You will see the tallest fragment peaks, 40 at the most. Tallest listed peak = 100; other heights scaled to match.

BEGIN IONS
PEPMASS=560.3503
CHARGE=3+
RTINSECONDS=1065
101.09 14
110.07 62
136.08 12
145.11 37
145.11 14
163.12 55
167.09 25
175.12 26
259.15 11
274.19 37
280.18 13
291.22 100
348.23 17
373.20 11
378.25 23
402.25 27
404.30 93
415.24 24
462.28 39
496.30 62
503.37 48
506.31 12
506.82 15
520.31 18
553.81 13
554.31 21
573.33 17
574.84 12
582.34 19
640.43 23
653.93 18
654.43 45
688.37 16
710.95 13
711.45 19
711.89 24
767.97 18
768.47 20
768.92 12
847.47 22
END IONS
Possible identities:
* (+144.10)-NNPSK(+144.10)PLHVIK(+144.10): 0.99
Chemical formula: C68[13C]9H131N20[15N]3O18
Precursor error: +2.1 ppm
Explained intensity: 43%
Neutral mass: 1678.029 Da
Fragment annotation: 110.07 is imm H | 259.15 is b1 | 274.19 is y1-NH3 | 291.22 is y1 | 373.20 is b2 | 404.30 is y2 | 415.24 is b5²⁺ | 503.37 is y3 | 520.31 is b7²⁺ | 640.43 is y4 | 653.93 is y9²⁺ | 710.95 is y10²⁺ | 711.45 is y10²⁺ 13C

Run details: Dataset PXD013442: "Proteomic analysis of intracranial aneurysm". The specimen is from Homo sapiens. Experimental condition: material: brain vessel tissue; groups in itraq mix: control and three intracranial aneurysm subgroups (pooled). The digestion used trypsin. Spectra from LTQ Orbitrap, fragmentation method HCD.